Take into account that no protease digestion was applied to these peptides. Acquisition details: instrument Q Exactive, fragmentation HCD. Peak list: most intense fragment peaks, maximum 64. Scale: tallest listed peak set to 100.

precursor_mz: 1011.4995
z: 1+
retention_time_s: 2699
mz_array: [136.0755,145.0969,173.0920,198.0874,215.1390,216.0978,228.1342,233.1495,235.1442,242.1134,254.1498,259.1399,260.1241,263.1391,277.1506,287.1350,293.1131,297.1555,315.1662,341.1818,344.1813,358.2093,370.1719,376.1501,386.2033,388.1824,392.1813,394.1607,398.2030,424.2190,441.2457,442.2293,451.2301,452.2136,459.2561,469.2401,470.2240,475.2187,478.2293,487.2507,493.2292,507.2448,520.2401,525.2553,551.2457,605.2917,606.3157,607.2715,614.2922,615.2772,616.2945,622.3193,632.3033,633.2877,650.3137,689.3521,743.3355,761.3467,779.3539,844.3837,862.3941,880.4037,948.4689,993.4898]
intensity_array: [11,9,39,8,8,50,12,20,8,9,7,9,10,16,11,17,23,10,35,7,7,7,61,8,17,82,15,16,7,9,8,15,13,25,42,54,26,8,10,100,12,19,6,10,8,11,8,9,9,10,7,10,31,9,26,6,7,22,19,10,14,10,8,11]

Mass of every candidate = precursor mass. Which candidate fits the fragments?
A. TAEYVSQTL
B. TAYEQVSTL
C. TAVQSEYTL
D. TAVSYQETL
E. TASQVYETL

(E)
Count the b and y ions that match: 4 for A, 4 for B, 7 for C, 5 for D and 9 for E.

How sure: 99%
Ions assigned:
136.0755	imm(Y)
145.0969	a_2
173.0920	b_2
198.0874	int SQ-H2O
215.1390	y_2-H2O
216.0978	int SQ
228.1342	int QV
233.1495	y_2
235.1442	int VY-CO
260.1241	b_3
263.1391	int VY
287.1350	int ASQ
293.1131	int YE
297.1555	int SQV-H2O
315.1662	int SQV
344.1813	y_3-H2O
370.1719	b_4-H2O
376.1501	int YET-H2O
386.2033	int ASQV
388.1824	b_4
392.1813	int VYE
394.1607	int YET
459.2561	a_5
469.2401	b_5-H2O
470.2240	b_5-NH3
478.2293	int SQVY
487.2507	b_5
493.2292	int VYET
507.2448	y_4-H2O
520.2401	int QVYE
525.2553	y_4
606.3157	y_5-H2O
622.3193	a_6
632.3033	b_6-H2O
633.2877	b_6-NH3
650.3137	b_6
761.3467	b_7-H2O
779.3539	b_7
862.3941	b_8-H2O
880.4037	b_8
993.4898	prec-H2O